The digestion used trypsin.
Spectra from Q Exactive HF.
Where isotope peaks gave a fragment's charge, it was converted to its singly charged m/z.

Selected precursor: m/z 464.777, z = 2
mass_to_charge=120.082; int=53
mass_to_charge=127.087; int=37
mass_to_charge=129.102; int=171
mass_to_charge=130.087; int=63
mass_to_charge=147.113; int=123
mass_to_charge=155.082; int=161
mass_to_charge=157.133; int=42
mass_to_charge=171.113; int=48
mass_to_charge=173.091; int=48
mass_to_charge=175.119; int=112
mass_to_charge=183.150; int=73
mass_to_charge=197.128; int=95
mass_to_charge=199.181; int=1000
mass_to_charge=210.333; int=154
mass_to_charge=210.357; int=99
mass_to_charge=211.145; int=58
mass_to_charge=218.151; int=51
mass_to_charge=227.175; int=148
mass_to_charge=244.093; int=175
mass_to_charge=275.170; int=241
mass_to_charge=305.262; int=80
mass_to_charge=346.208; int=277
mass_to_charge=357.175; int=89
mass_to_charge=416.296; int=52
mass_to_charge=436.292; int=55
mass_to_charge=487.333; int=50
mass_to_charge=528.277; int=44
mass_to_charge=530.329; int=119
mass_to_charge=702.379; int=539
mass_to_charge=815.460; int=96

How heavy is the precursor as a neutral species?
The calculation (m/z − 1.00728) × 2 returns 927.539 Da.

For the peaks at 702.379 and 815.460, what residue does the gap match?
Between the peaks lies a gap of 113.081, matching leucine or isoleucine (L/I), for which the residue mass is 113.084.

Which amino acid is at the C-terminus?
Lysine [K].

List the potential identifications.
IIGDAIAGAK
Certainty: 99%

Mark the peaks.
- y1-H2O, 129.10
- y1-NH3, 130.09
- y1, 147.11
- internal-IG, 171.11
- a2, 199.18
- y2, 218.15
- b2, 227.18
- internal-GDA, 244.09
- y3, 275.17
- y4, 346.21
- internal-IGDA, 357.18
- y6, 530.33
- y8, 702.38
- y9, 815.46

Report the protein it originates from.
ABC-type transporter, periplasmic component: HAAT family (livK1, Q0K8G3), residues 311 to 320.

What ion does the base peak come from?
At m/z 199.181 the ion is a2, which denotes the first 2 residues (II), charge 1+, minus CO.

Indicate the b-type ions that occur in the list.
b2.